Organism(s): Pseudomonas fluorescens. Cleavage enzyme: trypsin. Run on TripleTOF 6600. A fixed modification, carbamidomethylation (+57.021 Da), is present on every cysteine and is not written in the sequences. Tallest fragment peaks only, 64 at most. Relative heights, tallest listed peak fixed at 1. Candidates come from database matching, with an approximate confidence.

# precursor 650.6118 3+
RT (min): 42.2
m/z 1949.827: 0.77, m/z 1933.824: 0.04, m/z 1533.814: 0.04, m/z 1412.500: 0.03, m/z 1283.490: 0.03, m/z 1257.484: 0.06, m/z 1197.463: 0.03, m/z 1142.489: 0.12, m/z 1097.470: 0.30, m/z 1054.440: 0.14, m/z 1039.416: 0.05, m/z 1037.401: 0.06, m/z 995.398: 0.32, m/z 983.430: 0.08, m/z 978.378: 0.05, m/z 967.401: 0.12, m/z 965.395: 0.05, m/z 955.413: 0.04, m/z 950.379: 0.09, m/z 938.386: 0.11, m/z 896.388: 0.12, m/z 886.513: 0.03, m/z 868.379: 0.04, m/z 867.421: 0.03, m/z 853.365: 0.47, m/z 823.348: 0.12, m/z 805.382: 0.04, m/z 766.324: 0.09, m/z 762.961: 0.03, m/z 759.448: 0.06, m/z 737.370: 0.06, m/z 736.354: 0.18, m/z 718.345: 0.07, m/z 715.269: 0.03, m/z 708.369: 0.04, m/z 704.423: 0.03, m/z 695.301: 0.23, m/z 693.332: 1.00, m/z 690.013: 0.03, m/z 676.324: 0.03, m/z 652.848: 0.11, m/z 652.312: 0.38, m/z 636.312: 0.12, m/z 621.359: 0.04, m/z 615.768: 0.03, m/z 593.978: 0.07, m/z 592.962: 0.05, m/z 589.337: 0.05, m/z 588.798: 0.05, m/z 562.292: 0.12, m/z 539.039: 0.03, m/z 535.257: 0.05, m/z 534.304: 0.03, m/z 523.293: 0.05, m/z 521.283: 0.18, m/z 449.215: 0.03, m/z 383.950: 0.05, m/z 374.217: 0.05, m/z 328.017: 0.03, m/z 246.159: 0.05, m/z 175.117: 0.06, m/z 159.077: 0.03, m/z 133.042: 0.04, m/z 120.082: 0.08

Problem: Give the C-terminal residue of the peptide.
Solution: Residue: arginine (R).

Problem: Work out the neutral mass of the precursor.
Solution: 1948.814 Da, found by subtracting 1.00728 from the m/z and multiplying the difference by 3.

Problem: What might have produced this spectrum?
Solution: YREISSCSNCGDFQAR, 0.99

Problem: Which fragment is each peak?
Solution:
120.08	Imm-F
133.04	Imm-C(cam)
175.12	y1
246.16	y2
374.22	y3
449.22	b3
521.28	y4
534.30	a4
562.29	b4
636.31	y5
693.33	y6
708.37	a6
715.27	b12 2+
718.35	b6-H2O
736.35	b6
853.37	y7
896.39	b7
950.38	y8-NH3
965.40	b8-H2O
967.40	y8
983.43	b8
1037.40	y9-NH3
1054.44	y9
1097.47	b9
1197.46	y10-NH3
1257.48	b10
1283.49	y11-H2O
1412.50	b12-NH3
1949.83	precursor

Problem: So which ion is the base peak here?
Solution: m/z 693.332 is identified as y6, representing the last 6 residues (GDFQAR), charge 1+.